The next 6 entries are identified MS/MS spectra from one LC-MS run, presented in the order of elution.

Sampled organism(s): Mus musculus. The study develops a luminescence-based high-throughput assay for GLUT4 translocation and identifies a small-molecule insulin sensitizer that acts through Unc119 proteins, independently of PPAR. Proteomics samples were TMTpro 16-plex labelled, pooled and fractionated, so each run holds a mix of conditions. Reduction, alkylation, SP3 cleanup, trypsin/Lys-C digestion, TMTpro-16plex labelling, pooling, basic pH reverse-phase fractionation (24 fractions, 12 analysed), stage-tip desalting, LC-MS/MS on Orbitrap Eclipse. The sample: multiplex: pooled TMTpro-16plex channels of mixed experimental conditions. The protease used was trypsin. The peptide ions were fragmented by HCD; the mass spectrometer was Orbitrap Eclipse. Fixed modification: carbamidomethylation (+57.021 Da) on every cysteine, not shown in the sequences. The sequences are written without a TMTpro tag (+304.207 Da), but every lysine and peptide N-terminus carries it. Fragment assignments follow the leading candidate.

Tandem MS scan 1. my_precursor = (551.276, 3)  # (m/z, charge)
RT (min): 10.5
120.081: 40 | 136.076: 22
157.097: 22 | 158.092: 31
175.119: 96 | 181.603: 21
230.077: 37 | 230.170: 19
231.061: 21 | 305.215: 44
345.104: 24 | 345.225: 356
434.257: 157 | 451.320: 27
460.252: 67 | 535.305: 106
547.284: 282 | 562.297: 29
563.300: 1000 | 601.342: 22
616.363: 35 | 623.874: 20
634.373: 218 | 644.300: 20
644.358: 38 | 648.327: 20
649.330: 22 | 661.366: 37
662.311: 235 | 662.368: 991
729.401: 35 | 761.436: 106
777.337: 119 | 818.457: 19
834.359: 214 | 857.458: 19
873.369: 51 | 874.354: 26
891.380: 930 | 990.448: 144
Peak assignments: VG internal = 157.10 | y1-NH3 = 158.09 | y1 = 175.12 | GGD internal = 230.08 | DD internal = 231.06 | cleaved tag = 305.22 | GGDD internal = 345.10 | y3 = 345.23 | b1 = 434.26 | y4 = 460.25 | a2 = 535.31 | y5 = 547.28 | b2 = 563.30 | a3 = 634.37 | y6-H2O = 644.30 | b3-H2O = 644.36 | y6 = 662.31 | b3 = 662.37 | b4 = 761.44 | y7 = 777.34 | b5 = 818.46 | y8 = 834.36 | y9-H2O = 873.37 | y9-NH3 = 874.35 | y9 = 891.38 | y10 = 990.45
Possible sequences: {"EEVVGGDDSDGLR": "almost certain, 99%"}
Bonds covered: 11 of 12

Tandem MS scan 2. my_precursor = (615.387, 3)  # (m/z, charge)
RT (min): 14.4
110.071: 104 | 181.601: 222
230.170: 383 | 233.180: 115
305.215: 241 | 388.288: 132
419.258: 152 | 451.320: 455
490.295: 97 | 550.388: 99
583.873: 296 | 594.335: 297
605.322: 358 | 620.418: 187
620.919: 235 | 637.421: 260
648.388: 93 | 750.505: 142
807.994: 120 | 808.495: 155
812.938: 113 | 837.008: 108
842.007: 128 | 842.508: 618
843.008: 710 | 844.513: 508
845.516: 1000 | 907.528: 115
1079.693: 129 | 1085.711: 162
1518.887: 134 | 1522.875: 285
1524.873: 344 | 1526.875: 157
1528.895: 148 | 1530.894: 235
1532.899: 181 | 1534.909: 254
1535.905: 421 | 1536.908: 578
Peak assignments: cleaved tag = 305.22 | b1 = 419.26 | y1 = 451.32 | b2 = 490.30 | y2 = 550.39 | b3 = 605.32 | y6^2+ = 620.42 | y6^2+ iso1 = 620.92 | y3 = 637.42 | y4 = 750.51
Possible sequences: {"NADGKLSVK": "almost certain, 99%"}
Bonds covered: 7 of 8

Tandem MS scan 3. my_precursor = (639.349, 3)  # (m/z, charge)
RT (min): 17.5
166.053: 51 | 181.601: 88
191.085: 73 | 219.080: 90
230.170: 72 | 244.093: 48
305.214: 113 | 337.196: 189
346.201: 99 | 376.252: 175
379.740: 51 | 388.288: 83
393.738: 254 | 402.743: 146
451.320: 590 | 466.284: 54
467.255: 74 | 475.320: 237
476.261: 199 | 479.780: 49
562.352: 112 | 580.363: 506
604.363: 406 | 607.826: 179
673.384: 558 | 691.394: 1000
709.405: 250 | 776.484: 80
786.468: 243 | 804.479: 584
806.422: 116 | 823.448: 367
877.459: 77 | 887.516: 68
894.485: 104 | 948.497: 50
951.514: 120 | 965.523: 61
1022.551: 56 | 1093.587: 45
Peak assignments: M(+15.99)A-CO internal = 191.09 | M(+15.99)A internal = 219.08 | NE internal = 244.09 | cleaved tag = 305.21 | y3-H2O^2+ = 346.20 | b1 = 376.25 | y1 = 451.32 | b2 = 475.32 | y2-H2O = 562.35 | y2 = 580.36 | b3 = 604.36 | b4-H2O = 673.38 | b4 = 691.39 | y3 = 709.41 | a5 = 776.48 | b5-H2O = 786.47 | b5 = 804.48 | y4-NH3 = 806.42 | y4 = 823.45 | y5-NH3 = 877.46 | b6-CH4SO = 887.52 | y5 = 894.49 | y6-NH3 = 948.50 | b6 = 951.51 | y6 = 965.52 | b7 = 1022.55 | b8 = 1093.59
Possible sequences: {"AVESLM(+15.99)AANEEK": "almost certain, 99%"}
Bonds covered: 11 of 11

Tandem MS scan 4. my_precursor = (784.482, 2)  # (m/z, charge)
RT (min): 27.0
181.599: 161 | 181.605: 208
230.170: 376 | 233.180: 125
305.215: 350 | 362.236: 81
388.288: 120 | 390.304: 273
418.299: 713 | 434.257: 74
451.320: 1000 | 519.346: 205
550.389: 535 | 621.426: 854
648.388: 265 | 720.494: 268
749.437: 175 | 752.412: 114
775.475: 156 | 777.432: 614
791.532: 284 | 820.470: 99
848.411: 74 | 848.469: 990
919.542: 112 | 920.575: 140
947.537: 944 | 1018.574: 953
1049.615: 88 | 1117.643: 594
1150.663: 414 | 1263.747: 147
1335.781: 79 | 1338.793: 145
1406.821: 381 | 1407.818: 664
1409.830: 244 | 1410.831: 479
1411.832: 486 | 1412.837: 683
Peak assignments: cleaved tag = 305.22 | a1 = 390.30 | b1 = 418.30 | y1 = 451.32 | b2 = 519.35 | y2 = 550.39 | y3 = 621.43 | b3 = 648.39 | y4 = 720.49 | a4 = 749.44 | prec-H2O^2+ = 775.48 | b4 = 777.43 | y5 = 791.53 | a5 = 820.47 | b5 = 848.47 | a6 = 919.54 | y6 = 920.58 | b6 = 947.54 | b7 = 1018.57 | y7 = 1049.62 | b8 = 1117.64 | y8 = 1150.66
Possible sequences: {"ITEEAVAVK": "almost certain, 99%"}
Bonds covered: 8 of 8

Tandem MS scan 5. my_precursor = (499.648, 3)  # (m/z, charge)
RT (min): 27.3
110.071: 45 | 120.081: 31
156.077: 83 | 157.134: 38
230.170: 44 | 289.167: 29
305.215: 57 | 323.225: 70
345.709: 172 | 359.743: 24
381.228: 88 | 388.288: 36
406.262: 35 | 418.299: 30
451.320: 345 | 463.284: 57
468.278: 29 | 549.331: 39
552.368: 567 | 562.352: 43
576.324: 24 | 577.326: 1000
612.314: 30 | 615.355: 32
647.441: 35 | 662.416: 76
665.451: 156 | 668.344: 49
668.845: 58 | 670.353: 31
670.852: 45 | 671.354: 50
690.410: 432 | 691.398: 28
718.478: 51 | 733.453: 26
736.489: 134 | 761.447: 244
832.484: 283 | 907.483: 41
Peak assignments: cleaved tag = 305.22 | y4-H2O^2+ = 359.74 | b1 = 406.26 | y1 = 451.32 | b2 = 463.28 | a3 = 549.33 | y2 = 552.37 | b3 = 577.33 | y3-H2O = 647.44 | a4 = 662.42 | y3 = 665.45 | b4 = 690.41 | y4-H2O = 718.48 | a5 = 733.45 | y4 = 736.49 | b5 = 761.45 | b6 = 832.48
Possible sequences: {"TGNLAALTK": "almost certain, 99%"}
Bonds covered: 8 of 8

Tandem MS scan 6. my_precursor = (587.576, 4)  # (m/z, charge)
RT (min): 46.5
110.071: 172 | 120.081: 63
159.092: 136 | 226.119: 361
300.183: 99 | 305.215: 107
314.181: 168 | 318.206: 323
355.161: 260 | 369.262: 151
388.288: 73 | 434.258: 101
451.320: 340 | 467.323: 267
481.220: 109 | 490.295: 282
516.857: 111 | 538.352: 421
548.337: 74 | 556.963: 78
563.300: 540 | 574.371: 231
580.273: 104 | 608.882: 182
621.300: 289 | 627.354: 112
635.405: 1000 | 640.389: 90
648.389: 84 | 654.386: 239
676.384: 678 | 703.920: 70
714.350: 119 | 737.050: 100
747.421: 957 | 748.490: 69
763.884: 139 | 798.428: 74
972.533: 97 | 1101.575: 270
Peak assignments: Imm-W = 159.09 | PQ internal = 226.12 | cleaved tag = 305.22 | y3^2+ = 318.21 | PQE internal = 355.16 | b1 = 434.26 | y1 = 451.32 | y2 = 538.35 | b2 = 563.30 | PQEPQ internal = 580.27 | y3 = 635.41 | a3 = 648.39 | b3 = 676.38 | b4 = 747.42 | y4 = 748.49 | b6 = 972.53 | b7 = 1101.58
Possible sequences: {"EELAPQEPQWSLPSK": "almost certain, 99%"}
Bonds covered: 10 of 14